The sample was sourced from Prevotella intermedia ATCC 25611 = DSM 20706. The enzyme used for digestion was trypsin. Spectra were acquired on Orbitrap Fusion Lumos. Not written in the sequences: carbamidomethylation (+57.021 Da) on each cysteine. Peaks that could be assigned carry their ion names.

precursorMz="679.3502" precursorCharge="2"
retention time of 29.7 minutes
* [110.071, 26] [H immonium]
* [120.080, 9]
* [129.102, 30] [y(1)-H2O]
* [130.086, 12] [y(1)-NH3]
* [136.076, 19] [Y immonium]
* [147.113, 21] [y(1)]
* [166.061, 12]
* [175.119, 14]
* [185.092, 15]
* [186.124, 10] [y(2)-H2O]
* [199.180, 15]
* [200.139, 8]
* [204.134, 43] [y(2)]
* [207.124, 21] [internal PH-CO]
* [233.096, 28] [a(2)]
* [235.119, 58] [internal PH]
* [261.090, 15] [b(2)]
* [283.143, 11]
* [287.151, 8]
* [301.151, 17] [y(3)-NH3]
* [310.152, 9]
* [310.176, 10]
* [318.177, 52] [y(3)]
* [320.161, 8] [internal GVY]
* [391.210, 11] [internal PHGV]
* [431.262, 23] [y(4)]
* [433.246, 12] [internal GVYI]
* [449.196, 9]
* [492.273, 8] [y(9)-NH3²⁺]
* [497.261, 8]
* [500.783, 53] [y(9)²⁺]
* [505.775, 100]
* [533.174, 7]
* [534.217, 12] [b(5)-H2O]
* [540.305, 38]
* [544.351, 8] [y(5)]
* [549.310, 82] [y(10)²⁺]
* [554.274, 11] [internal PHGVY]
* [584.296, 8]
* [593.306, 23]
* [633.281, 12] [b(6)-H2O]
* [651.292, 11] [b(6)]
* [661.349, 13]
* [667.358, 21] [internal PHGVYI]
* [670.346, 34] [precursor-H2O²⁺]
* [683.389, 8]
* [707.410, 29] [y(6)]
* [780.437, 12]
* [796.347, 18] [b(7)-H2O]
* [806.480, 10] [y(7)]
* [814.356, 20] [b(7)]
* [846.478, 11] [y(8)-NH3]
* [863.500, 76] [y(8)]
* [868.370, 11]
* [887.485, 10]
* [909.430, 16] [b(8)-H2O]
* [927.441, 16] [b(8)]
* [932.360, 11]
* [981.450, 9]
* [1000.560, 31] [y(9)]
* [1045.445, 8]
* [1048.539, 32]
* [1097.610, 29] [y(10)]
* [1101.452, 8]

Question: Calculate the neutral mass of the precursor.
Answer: Computed: 1356.686 Da. Method: (m/z − 1.00728) × 2.

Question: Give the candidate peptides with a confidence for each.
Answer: EMPHGVYIINGK
Match probability: 99%

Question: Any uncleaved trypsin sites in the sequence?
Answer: Missed sites: 0.

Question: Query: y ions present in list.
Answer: y1, y2, y3, y4, y5, y6, y7, y8, y9 and y10.

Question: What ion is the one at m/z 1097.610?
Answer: The ion at m/z 1097.610 is y(10), corresponding to the last 10 residues (PHGVYIINGK), charge 1+.

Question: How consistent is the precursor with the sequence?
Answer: The mass error is -0.1 ppm, as the calculated m/z is 679.3503.